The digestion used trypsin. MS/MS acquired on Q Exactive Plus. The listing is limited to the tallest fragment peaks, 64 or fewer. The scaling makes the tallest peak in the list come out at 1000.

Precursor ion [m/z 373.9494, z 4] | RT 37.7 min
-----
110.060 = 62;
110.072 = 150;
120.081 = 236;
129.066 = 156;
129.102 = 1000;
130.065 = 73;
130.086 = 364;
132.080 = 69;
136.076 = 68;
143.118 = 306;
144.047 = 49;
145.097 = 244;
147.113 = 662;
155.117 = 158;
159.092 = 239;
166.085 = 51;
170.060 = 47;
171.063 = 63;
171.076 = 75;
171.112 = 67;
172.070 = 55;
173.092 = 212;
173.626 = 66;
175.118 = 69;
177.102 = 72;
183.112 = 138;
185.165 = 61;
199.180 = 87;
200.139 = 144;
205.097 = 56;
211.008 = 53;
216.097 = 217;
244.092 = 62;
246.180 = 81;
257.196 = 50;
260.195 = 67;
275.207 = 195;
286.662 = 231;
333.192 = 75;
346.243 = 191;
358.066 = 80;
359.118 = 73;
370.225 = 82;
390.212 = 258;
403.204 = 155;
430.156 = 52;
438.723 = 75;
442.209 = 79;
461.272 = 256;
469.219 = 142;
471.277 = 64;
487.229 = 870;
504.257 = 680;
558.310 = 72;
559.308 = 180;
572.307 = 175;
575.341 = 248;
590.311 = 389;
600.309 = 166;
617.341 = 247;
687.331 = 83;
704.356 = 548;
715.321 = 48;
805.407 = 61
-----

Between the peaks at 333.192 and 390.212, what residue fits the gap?
They sit 57.020 apart, and that matches glycine (G) (residue mass 57.021).

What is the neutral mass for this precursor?
That works out to 1491.768 Da: (m/z − 1.00728) × 4.

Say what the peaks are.
y1 +K at 147.113; y2 +K at 275.207; y3 +A at 346.243; y3^2+ at 173.626; y4 +D at 461.272; y5 +E at 590.311; y6 +N at 704.356; y7 +T at 805.407; y7^2+ at 403.204; y8^2+ +A at 438.723; b3 +KGF at 333.192; b4 +G at 390.212; b5 +N at 504.257; b6 +I at 617.341; y1-H2O at 129.102; y1-NH3 at 130.086; y2-H2O at 257.196; y5-H2O at 572.307; y6-NH3 at 687.331; b5-NH3 at 487.229; b6-NH3 at 600.309; internal AT-CO at 145.097; internal GN at 172.070; internal AT at 173.092; internal GF-CO at 177.102; internal AK at 200.139; internal GF at 205.097; internal TN at 216.097; internal NE at 244.092; internal NED at 359.118; internal NEDA at 430.156; imm F at 120.081

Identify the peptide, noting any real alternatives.
KGFGNIATNEDAKK (confidence 0.99)

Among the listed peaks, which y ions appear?
y1, y2, y3, y4, y5, y6, y7 and y8.

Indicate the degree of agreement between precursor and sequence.
Against the calculated m/z of 373.9493, the error is +0.2 ppm.

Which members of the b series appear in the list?
b3, b4, b5 and b6.